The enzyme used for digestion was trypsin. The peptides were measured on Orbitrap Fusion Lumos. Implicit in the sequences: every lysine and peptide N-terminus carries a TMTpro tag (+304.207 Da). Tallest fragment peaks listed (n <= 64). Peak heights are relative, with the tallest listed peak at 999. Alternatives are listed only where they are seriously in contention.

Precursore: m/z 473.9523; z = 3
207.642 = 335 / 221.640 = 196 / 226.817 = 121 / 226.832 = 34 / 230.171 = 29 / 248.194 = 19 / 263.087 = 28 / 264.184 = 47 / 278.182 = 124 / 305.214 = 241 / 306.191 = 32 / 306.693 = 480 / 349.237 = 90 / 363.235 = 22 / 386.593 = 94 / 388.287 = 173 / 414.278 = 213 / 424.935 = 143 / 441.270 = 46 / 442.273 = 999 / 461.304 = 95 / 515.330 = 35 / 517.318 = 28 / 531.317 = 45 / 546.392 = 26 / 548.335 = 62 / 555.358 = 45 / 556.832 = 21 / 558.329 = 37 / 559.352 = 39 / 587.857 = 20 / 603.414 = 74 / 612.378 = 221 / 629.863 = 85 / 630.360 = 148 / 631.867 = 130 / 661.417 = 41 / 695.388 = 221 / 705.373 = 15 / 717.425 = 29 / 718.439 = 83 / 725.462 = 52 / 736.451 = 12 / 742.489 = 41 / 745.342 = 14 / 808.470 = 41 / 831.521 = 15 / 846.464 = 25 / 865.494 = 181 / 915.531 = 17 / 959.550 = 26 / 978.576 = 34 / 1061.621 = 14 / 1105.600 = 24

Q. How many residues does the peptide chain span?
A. Peptide length = 7 residues.

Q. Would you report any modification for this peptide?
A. No, none to report.

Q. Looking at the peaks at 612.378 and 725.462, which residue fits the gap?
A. For a gap of 113.084, the match is leucine or isoleucine (L/I), with residue mass 113.084.

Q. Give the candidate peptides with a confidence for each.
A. {"HLGLKDE": "99%"}

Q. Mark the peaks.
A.
m/z 263.087: y2
m/z 695.388: y3
m/z 808.470: y4
m/z 865.494: y5
m/z 978.576: y6
m/z 442.273: b1
m/z 221.640: b1^2+
m/z 555.358: b2
m/z 278.182: b2^2+
m/z 612.378: b3
m/z 306.693: b3^2+
m/z 725.462: b4
m/z 363.235: b4^2+
m/z 414.278: a1
m/z 546.392: internal-LK
m/z 548.335: internal-KD
m/z 603.414: internal-GLK
m/z 661.417: internal-LKD
m/z 718.439: internal-GLKD
m/z 305.214: tag ion

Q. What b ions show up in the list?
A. b1, b2, b3 and b4.